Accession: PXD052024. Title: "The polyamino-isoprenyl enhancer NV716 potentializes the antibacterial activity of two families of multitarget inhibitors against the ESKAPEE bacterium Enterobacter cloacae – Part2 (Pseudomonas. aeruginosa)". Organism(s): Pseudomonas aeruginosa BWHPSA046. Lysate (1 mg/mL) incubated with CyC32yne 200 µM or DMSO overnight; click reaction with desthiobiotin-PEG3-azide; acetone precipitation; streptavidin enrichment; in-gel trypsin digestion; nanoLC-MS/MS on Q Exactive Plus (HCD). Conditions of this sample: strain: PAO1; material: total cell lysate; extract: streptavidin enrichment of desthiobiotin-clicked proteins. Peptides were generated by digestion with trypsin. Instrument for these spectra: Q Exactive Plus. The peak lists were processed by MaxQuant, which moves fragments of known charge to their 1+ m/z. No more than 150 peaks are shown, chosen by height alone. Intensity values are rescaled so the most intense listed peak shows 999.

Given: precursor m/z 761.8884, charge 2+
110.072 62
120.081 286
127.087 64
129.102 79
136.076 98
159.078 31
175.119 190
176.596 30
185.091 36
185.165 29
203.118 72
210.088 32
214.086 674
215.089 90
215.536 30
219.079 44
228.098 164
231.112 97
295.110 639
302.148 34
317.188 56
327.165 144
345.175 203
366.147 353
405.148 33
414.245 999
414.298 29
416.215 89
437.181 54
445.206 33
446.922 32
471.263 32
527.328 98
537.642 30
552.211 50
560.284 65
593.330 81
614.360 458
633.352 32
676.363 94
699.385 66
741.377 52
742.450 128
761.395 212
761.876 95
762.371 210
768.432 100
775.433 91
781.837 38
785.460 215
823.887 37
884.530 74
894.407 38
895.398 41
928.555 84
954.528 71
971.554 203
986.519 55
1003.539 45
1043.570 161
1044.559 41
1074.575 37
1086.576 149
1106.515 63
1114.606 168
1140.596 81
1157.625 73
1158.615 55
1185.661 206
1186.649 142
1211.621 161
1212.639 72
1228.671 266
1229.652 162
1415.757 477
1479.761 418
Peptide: FM(ox)AADSVK(carb)SIPAAR [90%]
Mods: oxidation on M2 and carbamylation on K8 | Chemical formula: C65H107N19O21S | Explained intensity: 46% | Cleavages seen: 11 of 13 | Observed mass: 1521.762 Da | Stretches of unproven order: F1-M2
Annotation: [(120.081, "immonium F"), (175.119, "y1+"), (219.079, "int(M(ox)A)"), (231.112, "b2-CH4SO+"), (295.110, "b2+"), (302.148, "b3-CH4SO+"), (317.188, "y3+"), (366.147, "b3+"), (414.245, "y4+"), (437.181, "b4+"), (527.328, "y5+"), (552.211, "b5+"), (614.360, "y6+"), (768.432, "y7-NH3+"), (785.460, "y7+"), (884.530, "y8+"), (954.528, "y9-NH3+"), (971.554, "y9+"), (1086.576, "y10+"), (1140.596, "y11-NH3+"), (1157.625, "y11+"), (1211.621, "y12-NH3+"), (1228.671, "y12+")]